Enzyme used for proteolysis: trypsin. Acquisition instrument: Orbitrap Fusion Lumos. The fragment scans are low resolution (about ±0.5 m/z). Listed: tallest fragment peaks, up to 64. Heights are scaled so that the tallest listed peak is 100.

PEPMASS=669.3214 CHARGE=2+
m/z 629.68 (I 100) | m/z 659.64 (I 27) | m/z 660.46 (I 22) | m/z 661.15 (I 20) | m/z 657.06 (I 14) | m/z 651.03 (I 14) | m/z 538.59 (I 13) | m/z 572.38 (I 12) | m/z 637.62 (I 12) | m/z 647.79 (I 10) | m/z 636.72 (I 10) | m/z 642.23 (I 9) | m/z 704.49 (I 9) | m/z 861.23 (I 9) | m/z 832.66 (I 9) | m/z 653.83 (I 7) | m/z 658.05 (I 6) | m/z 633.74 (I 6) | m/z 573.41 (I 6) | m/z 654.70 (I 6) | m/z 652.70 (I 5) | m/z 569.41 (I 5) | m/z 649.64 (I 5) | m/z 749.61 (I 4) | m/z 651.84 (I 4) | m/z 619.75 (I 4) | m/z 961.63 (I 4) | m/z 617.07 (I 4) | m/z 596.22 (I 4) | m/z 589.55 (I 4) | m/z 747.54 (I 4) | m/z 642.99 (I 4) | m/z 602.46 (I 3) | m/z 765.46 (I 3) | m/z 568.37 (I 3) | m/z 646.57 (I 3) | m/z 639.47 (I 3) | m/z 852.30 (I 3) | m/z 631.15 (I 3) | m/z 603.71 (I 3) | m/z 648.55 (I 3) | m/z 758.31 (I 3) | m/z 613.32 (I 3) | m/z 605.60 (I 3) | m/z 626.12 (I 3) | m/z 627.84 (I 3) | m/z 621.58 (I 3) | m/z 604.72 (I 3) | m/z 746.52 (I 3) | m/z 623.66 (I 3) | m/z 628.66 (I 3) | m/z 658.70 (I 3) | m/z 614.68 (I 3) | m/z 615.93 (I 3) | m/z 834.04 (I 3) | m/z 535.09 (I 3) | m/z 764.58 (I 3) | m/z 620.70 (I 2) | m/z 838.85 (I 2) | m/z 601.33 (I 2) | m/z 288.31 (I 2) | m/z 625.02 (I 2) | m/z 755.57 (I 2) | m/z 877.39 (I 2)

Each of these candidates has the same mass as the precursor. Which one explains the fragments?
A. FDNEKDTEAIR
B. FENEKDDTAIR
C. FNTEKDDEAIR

A - FDNEKDTEAIR. Matched b and y ions stand at 8 for A, 3 for B and 5 for C.

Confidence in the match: 99%
Marked peaks: 288.31 = y2, 538.59 = y9(2+), 572.38 = y5-17, 573.41 = y5-17 M+1, 589.55 = y5, 704.49 = y6, 749.61 = b6, 832.66 = y7